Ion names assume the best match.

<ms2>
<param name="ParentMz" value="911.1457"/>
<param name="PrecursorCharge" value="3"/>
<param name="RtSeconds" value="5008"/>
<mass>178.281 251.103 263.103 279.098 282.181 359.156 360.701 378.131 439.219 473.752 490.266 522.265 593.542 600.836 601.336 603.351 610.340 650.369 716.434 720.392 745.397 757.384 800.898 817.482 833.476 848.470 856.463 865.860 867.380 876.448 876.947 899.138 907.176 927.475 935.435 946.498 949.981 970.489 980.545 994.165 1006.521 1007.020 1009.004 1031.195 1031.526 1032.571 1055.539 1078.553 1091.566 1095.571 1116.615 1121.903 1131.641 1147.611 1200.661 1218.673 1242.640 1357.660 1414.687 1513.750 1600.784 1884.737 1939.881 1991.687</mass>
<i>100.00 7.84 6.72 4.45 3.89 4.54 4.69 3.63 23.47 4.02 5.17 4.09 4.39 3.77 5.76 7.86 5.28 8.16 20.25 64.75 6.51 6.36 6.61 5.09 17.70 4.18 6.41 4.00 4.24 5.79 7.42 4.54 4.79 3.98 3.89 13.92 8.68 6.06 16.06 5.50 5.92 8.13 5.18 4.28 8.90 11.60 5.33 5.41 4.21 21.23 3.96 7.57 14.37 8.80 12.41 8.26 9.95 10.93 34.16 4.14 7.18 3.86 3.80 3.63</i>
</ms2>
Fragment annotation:
| m/z | ion |
|---|---|
| 263.103 | internal DF |
| 282.181 | internal LPA |
| 359.156 | internal SVGD |
| 360.701 | y6^2 |
| 378.131 | internal DFD |
| 439.219 | y3 |
| 490.266 | b4 |
| 600.836 | b12-18^2 |
| 603.351 | b5 |
| 650.369 | b13-18^2 |
| 716.434 | b6 |
| 720.392 | y6 |
| 745.397 | b15^2 |
| 757.384 | y13^2 |
| 800.898 | y14^2 |
| 817.482 | b7 |
| 833.476 | y7 |
| 876.448 | b17^2 |
| 876.947 | b17^2 iso1 |
| 949.981 | b18^2 |
| 980.545 | y8 |
| 1006.521 | b19^2 |
| 1007.020 | b19^2 iso1 |
| 1032.571 | b10 |
| 1078.553 | y9-17 |
| 1095.571 | y9 |
| 1131.641 | b11 |
| 1200.661 | b12-18 |
| 1218.673 | b12 |
| 1242.640 | y10 |
| 1357.660 | y11 |
| 1414.687 | y12 |
| 1513.750 | y13 |
| 1600.784 | y14 |
Best match: KVDFLITTGGVSVGDFDFLPAIYEK
Assignment confidence: very strong, 99%
Theoretical neutral mass: 2730.4156 Da | Precursor error: -0.1 ppm | Explained intensity: 60% | Protein match: Molybdopterin molybdenumtransferase (moeA, O31703) | Taxon: Bacillus subtilis | Observed mass: 2730.415 Da | Order not fixed by the main ion series: K1-F4, T8-G10, P20-I22, Y23-K25

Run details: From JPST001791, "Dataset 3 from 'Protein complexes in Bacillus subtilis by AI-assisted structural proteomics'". The sample was obtained from Bacillus subtilis subsp. subtilis str. 168. Experimental condition: strain: 168; material: cells, soluble proteome; treatment: in-cell crosslinking with DSSO; extract: crosslinked peptides enriched by cation exchange and size exclusion chromatography. The proteins were cleaved with trypsin. Analysis was carried out on Orbitrap Fusion Lumos.